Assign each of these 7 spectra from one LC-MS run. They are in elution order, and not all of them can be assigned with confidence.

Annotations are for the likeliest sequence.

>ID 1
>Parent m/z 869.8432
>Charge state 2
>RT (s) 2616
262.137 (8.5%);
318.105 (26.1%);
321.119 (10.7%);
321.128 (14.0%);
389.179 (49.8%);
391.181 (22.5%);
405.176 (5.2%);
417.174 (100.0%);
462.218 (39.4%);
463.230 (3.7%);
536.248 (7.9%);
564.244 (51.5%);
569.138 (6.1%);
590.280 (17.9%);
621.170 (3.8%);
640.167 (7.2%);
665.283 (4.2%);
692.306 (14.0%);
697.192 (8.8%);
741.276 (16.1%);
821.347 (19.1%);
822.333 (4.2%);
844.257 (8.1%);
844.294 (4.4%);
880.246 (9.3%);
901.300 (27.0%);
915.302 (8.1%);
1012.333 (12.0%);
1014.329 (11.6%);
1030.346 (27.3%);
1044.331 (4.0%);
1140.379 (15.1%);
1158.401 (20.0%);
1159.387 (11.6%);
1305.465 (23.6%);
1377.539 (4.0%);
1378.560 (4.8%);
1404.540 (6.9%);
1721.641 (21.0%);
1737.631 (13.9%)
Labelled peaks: 262.137 y(2)+ | 391.181 y(3)+ | 462.218 y(4)+ | 590.280 y(5)+ | 741.276 y(6)+ | 901.300 y(7)+ | 1030.346 y(8)+ | 1158.401 y(9)+ | 1305.465 y(10)+ | 1404.540 y(11)+ | 1012.333 y(8)-H2O+ | 1140.379 y(9)-H2O+ | 318.105 b(3)-NH3+ | 417.174 b(4)-NH3+ | 564.244 b(5)-NH3+ | 692.306 b(6)-NH3+ | 821.347 b(7)-NH3+ | 405.176 int FQE
Peptide matches:
1) YNGVFQEC(cam)C(triox)QAEDK | very likely

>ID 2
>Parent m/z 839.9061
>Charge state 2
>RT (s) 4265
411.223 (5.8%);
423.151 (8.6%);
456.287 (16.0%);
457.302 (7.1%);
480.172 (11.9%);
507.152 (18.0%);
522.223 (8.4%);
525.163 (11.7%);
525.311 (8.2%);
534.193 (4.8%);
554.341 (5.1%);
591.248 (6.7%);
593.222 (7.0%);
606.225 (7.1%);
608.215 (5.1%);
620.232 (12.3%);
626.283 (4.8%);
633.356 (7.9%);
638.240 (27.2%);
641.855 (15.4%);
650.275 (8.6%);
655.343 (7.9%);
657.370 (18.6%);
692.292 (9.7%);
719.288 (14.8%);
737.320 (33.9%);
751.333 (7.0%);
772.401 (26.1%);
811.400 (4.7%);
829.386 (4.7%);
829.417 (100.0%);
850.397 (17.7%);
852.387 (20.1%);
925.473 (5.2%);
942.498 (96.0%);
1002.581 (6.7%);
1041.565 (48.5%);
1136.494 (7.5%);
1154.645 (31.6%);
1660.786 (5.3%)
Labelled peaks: 456.287 y(4)+ | 657.370 y(6)+ | 772.401 y(7)+ | 829.417 y(8)+ | 942.498 y(9)+ | 1041.565 y(10)+ | 1154.645 y(11)+ | 641.855 y(12)++ | 525.163 b(5)+ | 638.240 b(6)+ | 737.320 b(7)+ | 850.397 b(8)+ | 1136.494 b(11)+ | 525.311 y(5)-H2O+ | 811.400 y(8)-H2O+ | 925.473 y(9)-NH3+ | 633.356 y(12)-NH3++ | 507.152 b(5)-H2O+ | 620.232 b(6)-H2O+
Peptide matches:
1) SC(triox)ASQLVLGDNSPALR | very likely

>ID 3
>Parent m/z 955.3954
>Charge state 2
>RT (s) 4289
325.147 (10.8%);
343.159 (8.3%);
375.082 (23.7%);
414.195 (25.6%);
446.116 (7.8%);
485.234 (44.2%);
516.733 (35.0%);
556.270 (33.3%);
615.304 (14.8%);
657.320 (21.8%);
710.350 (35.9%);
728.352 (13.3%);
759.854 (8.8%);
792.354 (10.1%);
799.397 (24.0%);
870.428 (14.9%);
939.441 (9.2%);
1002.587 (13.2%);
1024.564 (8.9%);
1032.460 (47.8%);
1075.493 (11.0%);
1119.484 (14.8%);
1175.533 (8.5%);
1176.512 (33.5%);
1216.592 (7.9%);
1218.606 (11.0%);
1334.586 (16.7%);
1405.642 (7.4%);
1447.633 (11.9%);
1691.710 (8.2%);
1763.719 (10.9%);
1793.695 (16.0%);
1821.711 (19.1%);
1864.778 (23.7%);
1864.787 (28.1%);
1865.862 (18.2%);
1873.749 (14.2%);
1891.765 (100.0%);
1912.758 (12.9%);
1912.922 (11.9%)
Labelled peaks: nothing assigned
Peptide matches: no confident match

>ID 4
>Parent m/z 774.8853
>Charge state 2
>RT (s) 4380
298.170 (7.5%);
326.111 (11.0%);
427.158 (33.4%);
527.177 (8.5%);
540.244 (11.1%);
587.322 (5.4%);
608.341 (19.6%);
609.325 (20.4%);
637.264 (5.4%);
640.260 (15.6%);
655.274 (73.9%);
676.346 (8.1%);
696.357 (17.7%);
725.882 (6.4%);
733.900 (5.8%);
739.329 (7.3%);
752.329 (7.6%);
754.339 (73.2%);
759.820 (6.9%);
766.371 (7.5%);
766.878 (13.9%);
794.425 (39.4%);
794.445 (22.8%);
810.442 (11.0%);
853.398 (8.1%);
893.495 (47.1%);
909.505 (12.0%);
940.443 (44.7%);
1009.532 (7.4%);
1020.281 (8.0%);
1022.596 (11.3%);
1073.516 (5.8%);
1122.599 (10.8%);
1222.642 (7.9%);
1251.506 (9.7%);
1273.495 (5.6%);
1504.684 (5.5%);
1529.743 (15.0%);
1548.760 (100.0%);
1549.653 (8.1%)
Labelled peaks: nothing assigned
Peptide matches: not identified

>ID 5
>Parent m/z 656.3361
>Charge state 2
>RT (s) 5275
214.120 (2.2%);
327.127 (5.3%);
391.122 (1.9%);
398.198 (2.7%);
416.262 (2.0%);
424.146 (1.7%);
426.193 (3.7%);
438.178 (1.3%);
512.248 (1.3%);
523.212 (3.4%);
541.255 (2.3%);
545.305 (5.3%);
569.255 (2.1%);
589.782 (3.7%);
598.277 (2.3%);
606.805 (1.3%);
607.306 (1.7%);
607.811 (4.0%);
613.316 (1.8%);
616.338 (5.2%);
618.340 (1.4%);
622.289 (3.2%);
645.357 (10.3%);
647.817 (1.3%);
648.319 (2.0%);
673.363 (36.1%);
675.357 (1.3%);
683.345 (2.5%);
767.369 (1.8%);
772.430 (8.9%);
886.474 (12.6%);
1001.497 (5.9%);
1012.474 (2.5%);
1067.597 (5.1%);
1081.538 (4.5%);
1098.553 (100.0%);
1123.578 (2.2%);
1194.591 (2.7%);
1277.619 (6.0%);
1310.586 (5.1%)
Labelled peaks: nothing assigned
Peptide matches: no confident match

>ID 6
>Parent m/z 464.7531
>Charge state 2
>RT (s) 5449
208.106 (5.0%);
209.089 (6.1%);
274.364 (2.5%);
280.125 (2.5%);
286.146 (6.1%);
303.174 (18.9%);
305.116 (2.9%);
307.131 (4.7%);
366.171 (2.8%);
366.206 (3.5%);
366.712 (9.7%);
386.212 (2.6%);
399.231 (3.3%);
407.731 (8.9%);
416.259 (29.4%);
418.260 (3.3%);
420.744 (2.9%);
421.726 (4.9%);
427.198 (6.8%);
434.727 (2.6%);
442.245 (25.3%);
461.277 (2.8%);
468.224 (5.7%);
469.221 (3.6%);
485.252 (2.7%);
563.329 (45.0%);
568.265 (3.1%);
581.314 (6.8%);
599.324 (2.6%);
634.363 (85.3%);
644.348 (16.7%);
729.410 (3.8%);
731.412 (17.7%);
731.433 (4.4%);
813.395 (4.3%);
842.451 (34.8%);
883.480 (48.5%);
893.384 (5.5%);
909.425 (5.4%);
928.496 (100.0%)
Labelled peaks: 303.174 y(3)+ | 416.259 y(4)+ | 563.329 y(5)+ | 634.363 y(6)+ | 731.412 y(7)+ | 366.206 y(7)++ | 407.731 y(8)++ | 366.171 b(4)+ | 286.146 y(3)-NH3+ | 399.231 y(4)-NH3+ | 928.496 precursor+
Peptide matches:
1) NT(-h2o)PAFLAGR | very likely

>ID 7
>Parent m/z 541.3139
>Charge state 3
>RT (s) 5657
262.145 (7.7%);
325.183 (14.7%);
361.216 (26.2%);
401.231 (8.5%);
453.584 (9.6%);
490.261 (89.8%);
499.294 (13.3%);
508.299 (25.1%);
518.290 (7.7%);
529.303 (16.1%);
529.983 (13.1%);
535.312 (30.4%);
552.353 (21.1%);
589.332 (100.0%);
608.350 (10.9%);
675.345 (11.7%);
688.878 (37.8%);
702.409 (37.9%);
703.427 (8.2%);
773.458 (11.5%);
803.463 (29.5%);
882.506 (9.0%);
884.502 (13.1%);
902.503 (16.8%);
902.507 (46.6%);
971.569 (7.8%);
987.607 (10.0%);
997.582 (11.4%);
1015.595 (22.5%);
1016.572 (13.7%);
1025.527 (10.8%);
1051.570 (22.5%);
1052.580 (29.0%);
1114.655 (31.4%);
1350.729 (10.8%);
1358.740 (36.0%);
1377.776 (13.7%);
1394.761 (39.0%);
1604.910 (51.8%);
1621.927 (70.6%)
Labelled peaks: 361.216 y(3)+ | 490.261 y(4)+ | 589.332 y(5)+ | 702.409 y(6)+ | 803.463 y(7)+ | 1394.761 y(13)+ | 552.353 b(5)+ | 882.506 y(8)-H2O+ | 1052.580 y(10)-H2O+ | 688.878 y(13)-H2O++ | 401.231 b(8)-H2O++ | 902.507 b(9)-H2O+ | 1015.595 b(10)-H2O+ | 1016.572 b(10)-NH3+ | 508.299 b(10)-H2O++ | 1114.655 b(11)-H2O+ | 535.312 precursor-H2O+++ | 1621.927 precursor+
Peptide matches:
1) KVPQVS(-h2o)TPTLVEVSR | toss-up
2) KVPQVST(-h2o)PTLVEVSR | toss-up

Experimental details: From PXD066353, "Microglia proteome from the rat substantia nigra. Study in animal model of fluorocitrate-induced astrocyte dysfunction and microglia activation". This sample is of Rattus norvegicus origin. Experimental condition: material: microglia sorted from substantia nigra; extract: tryptic peptides (SP3). Peptides were generated by digestion with trypsin. Spectra from timsTOF Pro 2.